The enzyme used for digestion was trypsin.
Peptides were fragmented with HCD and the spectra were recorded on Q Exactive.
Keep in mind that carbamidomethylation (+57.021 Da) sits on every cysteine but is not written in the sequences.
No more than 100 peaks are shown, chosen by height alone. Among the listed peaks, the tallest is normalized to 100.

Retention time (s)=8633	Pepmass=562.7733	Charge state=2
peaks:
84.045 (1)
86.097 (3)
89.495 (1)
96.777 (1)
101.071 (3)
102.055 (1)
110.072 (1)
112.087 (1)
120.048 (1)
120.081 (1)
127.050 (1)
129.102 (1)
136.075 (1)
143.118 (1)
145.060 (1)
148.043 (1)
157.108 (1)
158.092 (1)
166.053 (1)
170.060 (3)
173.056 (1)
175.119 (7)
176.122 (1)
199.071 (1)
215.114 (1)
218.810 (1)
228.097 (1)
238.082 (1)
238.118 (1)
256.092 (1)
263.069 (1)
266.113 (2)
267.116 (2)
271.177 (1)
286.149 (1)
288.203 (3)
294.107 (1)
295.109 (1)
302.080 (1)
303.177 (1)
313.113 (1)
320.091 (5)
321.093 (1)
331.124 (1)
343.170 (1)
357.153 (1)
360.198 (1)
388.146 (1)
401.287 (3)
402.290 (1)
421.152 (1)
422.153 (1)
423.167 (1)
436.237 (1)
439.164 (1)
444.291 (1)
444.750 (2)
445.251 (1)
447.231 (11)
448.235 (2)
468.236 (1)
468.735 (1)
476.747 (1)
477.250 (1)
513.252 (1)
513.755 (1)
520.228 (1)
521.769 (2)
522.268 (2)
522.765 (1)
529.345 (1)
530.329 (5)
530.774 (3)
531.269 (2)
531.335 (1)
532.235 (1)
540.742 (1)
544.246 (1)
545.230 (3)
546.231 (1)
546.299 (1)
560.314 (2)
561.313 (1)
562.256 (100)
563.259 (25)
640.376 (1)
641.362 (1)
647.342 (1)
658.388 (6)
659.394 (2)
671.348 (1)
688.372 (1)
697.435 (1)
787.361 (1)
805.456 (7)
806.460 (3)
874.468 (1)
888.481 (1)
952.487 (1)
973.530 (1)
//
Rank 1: GDM[Oxidation]FQELLR
Confidence: 99%
Molecular formula: C48H77N13O16S
Calculated monoisotopic mass: 1123.5332 Da
Observed mass: 1123.532 Da
Order taken from the database: G1-D2
Annotation: 175.119: y1, 288.203: y2, 401.287: y3, 530.329: y4, 658.388: y5, 805.456: y6, 952.487: y7, 476.747: y7 2+, 173.056: b2, 320.091: b3, 157.108: y1-H2O, 158.092: y1-NH3, 271.177: y2-NH3, 640.376: y5-H2O, 641.362: y5-NH3, 444.750: y7-CH4SO 2+, 468.236: y7-NH3 2+, 256.092: b3-CH4SO, 302.080: b3-H2O, 145.060: a2, 530.774: precursor-CH4SO 2+, 263.069: internal-DM[Oxidation], 267.116: internal-M[Oxidation]F-CO, 295.109: internal-M[Oxidation]F, 423.167: internal-M[Oxidation]FQ, 84.045: Imm-E-H2O, 86.097: Imm-L/I, 101.071: Imm-Q, 102.055: Imm-E, 112.087: Imm-R-NH3, 120.081: Imm-F, 176.122: y1 13C, 321.093: b3 13C, 402.290: y3 13C, 445.251: y7-CH4SO 2+ 13C, 468.735: y7-NH3 2+ 13C, 477.250: y7 2+ 13C, 531.335: y4 13C, 659.394: y5 13C, 806.460: y6 13C